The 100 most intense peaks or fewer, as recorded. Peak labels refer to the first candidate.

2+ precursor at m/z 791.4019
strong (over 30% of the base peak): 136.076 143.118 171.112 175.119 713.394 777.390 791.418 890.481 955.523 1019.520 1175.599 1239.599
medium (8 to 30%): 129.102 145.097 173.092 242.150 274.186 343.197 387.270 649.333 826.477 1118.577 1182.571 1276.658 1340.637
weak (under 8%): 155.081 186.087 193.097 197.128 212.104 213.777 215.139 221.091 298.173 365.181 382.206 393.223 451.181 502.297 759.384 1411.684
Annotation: 175.119: y1+; 274.186: y2+; 387.270: y3+; 502.297: y4+; 649.333: y5+; 777.390: y6+; 890.481: y7+; 1019.520: y8+; 1182.571: y9+; 1239.599: y10+; 1340.637: y11+; 1411.684: y12+; 171.112: b2+; 242.150: b3+; 343.197: b4+; 713.394: y6-CH4SO+; 759.384: y6-H2O+; 826.477: y7-CH4SO+; 955.523: y8-CH4SO+; 1118.577: y9-CH4SO+; 1175.599: y10-CH4SO+; 1276.658: y11-CH4SO+; 382.206: b5-H2O+; 143.118: a2+; 145.097: int. AT-CO; 155.081: int. AT-H2O; 173.092: int. AT; 193.097: int. GY-CO; 221.091: int. GY; 451.181: int. TGYE; 136.076: imm. Y
Best hit: GIATGYEIQM(ox)DLVR
P(correct): 99%
Alternative assignments: none found
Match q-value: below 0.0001

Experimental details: The analysed material came from Microbacterium sp. Experimental condition: strain: HG3. Proteolysis was carried out with trypsin. Instrument = Q Exactive HF.